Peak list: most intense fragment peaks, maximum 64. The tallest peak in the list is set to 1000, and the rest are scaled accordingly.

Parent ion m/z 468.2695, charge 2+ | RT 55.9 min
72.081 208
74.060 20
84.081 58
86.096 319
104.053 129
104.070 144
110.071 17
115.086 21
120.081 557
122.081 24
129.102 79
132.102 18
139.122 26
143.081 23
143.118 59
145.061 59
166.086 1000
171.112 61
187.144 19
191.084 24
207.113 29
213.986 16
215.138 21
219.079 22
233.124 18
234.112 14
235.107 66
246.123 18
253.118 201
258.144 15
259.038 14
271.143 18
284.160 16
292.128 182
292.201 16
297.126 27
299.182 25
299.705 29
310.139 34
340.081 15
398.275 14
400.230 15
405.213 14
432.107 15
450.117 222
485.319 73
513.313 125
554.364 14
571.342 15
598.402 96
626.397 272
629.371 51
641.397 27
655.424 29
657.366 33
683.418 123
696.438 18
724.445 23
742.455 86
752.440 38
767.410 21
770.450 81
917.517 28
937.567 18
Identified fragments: 166.09 y1 | 120.08 Imm-F | 86.10 Imm-L/I | 626.40 b6 | 253.12 y2 | 292.13 y3-H2O | 513.31 b5 | 683.42 b7 | 598.40 a6 | 742.46 a8 | 770.45 b8 | 485.32 a5 | 235.11 y2-H2O | 145.06 internal-GS | 752.44 b8-H2O | 310.14 y3 | 655.42 a7 | 299.18 b3 | 143.08 b2 | 215.14 internal-TI | 115.09 a2 | 74.06 Imm-T | 187.14 internal-TI-CO | 258.14 internal-IGS | 400.23 b4 | 405.21 y4-H2O
Proposed peptides:
  AARTIIGSF	0.99
Elemental formula: C42H70N12O12 | Calculated monoisotopic mass: 934.5236 Da | Bond coverage: 7 of 8 | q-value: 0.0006 | Protein's organism: Homo sapiens | Neutral mass: 934.524 Da
Apparently also in the isolation window: VAKVGVSMF, charge 2, m/z 469.26; its peaks: 171.11 b2 | 297.13 y2 | 398.28 b4 | 554.36 b6 | 641.40 b7 | 767.41 y7

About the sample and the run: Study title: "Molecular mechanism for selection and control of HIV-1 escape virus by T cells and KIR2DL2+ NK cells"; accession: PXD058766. The study's record names Homo sapiens and Human immunodeficiency virus 1. Experimental condition: strain: CD4.221-C*12:02; material: B lymphoblastoid cells; treatment: HIV-1 NL4-3 infection; genotype: virus wild type; time: 3 days post infection; extract: HLA class I peptides (W6/32 immunoprecipitation); fraction: odd fraction pool. No protease digestion was performed before the peptides were measured. Measurements were performed with Q Exactive HF as the instrument.